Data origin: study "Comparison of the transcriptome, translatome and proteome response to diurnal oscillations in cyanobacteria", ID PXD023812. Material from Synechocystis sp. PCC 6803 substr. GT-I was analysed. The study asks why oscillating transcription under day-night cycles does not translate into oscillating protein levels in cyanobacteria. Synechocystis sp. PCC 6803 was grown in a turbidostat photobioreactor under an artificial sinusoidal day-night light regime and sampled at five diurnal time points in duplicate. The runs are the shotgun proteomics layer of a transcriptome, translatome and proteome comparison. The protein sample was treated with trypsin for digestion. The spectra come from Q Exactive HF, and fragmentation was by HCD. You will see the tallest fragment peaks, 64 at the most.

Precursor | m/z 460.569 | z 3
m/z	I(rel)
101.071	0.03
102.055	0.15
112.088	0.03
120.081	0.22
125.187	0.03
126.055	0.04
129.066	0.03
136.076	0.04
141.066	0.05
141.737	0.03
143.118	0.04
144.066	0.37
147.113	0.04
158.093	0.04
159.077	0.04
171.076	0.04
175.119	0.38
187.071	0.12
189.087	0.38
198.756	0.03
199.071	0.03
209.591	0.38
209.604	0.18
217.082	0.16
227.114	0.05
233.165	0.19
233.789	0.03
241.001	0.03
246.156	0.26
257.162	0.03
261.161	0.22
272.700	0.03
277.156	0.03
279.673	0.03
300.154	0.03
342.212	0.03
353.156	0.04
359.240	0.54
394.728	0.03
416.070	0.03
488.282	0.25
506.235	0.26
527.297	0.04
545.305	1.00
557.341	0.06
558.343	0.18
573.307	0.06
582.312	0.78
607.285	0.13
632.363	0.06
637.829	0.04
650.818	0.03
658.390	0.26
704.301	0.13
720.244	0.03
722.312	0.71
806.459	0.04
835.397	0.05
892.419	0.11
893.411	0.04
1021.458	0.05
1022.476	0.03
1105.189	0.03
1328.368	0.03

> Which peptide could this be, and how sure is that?
  DTSRFDLGELAR (99%)

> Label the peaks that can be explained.
imm E (102.055) | imm R-NH3 (112.088) | imm F (120.081) | y(1)-NH3 (158.093) | internal-GE-CO (159.077) | y(1) (175.119) | internal-GE (187.071) | a(2) (189.087) | b(2)-H2O (199.071) | b(2) (217.082) | y(2) (246.156) | internal-LGE (300.154) | y(3)-NH3 (342.212) | y(3) (359.240) | y(4) (488.282) | internal-SRFD (506.235) | y(5)-H2O (527.297) | y(5) (545.305) | y(10)-H2O²⁺ (573.307) | y(10)²⁺ (582.312) | b(5) (607.285) | y(6) (658.390) | b(6)-H2O (704.301) | b(6) (722.312) | b(7) (835.397) | b(8) (892.419) | b(9) (1021.458)

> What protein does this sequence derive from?
Uncharacterized AAA domain-containing protein ycf46 (slr0374, Q55589), residues 413 to 424.

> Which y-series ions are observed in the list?
y1, y2, y3, y4, y5, y6 and y10.

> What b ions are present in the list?
b2, b5, b6, b7, b8 and b9.